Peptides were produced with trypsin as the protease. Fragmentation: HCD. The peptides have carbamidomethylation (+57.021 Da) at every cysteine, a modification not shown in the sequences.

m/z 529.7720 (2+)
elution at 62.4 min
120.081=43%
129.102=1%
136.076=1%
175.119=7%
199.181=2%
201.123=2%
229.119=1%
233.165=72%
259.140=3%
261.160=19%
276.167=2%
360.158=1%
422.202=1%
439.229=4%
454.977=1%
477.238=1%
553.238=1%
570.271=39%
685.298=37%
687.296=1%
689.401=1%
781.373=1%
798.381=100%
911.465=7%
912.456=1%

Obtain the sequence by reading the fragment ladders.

Precursor neutral mass is 1057.529 Da (m/z 529.7720, charge state 2+).

Reading the y ions from the C-terminus, with water plus a proton (19.018) as the start:
y1 175.119: +156.101 = R
y2 276.167: +101.048 = T
y3 439.229: +163.062 = Y
y4 570.271: +131.042 = M
y5 685.298: +115.027 = D
y6 798.381: +113.083 = L/I
y7 911.465: +113.084 = L/I
Gap between the last y ion and the whole peptide (MH+): 147.07 = F

The peptide FILDMYTR is the match, with a theoretical mass of 1057.527 Da. The ladders do not distinguish L from I.

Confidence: high, 99%
Identified fragments: 175.119 -> y1 +R, 276.167 -> y2 +T, 439.229 -> y3 +Y, 570.271 -> y4 +M, 685.298 -> y5 +D, 798.381 -> y6 +L, 911.465 -> y7 +I, 261.160 -> b2 +FI, 259.140 -> y2-NH3, 422.202 -> y3-NH3, 553.238 -> y4-NH3, 233.165 -> a2, 201.123 -> internal LD-CO, 229.119 -> internal LD, 360.158 -> internal LDM, 120.081 -> imm. F, 136.076 -> imm. Y